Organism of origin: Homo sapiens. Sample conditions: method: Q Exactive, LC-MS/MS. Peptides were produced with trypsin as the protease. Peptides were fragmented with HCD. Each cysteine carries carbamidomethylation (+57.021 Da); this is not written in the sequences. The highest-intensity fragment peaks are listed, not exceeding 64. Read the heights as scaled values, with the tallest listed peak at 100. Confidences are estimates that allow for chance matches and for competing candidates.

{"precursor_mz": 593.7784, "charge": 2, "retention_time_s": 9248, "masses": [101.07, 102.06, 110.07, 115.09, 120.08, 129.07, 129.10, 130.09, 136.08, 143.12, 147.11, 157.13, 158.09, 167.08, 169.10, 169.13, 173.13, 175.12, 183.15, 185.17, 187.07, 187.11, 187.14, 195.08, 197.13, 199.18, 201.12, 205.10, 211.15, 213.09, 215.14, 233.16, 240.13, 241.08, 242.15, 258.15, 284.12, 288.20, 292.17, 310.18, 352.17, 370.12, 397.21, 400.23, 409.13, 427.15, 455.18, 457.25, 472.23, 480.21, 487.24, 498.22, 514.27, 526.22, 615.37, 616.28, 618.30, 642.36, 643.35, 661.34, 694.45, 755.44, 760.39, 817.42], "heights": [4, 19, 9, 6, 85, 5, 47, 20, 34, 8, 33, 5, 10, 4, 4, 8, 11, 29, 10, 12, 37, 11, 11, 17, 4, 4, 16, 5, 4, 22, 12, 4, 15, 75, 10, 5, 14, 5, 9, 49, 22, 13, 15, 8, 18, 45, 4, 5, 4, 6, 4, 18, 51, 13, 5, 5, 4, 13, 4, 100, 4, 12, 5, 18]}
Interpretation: [-17.0265]-QEEGVFGFYK (0.99)
Modifications: cyclisation to pyroglutamate on the N-terminus
Calculated mass: 1185.5342 Da
Matched intensity: 68%
Bonds covered: 8 of 9
Protein's organism: Homo sapiens
Measured neutral mass: 1185.542 Da
Labelled peaks:
661.34,y5
120.08,Imm-F
241.08,b2
514.27,y4
310.18,y2
129.10,y1-H2O
427.15,b4
187.07,internal EG
136.08,Imm-Y
147.11,y1
213.09,a2
352.17,internal FGF
130.09,y1-NH3
102.06,Imm-E
409.13,b4-H2O
498.22,a5
817.42,y7
526.22,b5
370.12,b3
292.17,y2-H2O
457.25,y3
205.10,internal FG
101.07,Imm-Q